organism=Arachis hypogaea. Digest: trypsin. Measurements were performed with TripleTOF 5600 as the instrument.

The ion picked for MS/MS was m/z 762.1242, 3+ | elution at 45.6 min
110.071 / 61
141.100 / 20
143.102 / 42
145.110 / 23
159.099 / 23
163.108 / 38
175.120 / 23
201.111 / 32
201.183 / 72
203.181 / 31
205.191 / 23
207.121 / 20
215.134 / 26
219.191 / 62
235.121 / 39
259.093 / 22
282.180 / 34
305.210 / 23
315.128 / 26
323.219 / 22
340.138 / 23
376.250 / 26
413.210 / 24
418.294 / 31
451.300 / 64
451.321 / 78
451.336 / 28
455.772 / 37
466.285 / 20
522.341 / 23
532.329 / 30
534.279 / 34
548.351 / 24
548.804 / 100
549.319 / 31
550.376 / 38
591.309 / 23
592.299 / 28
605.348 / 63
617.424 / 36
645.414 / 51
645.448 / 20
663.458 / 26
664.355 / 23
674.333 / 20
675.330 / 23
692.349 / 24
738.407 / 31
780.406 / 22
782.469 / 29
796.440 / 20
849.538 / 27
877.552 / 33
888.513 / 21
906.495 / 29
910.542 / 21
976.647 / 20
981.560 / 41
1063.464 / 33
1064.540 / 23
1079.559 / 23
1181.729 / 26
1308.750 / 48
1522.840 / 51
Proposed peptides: {"[+304.2054]-INLHQADLVVDVLVK[+304.2054]": 0.99}
Mods: an iTRAQ 8-plex tag on the N-terminus and an iTRAQ 8-plex tag on K15 | Error: -11.7 ppm | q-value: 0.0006 | Order not shown by the fragments: none
Peak assignments: 548.804 b7++, 451.321 y1+, 605.348 b8++, 110.071 H immonium, 645.414 b3+, 1522.840 b11+, 1308.750 b9+, 981.560 b6+, 550.376 y2+, 455.772 b5++, 617.424 a3+, 877.552 y5+, 418.294 b1+, 532.329 b2+, 782.469 b4+, 315.128 QAD internal, 663.458 y3+, 305.210 cleaved tag, 1079.559 b7-NH3+, 910.542 b5+, 976.647 y6+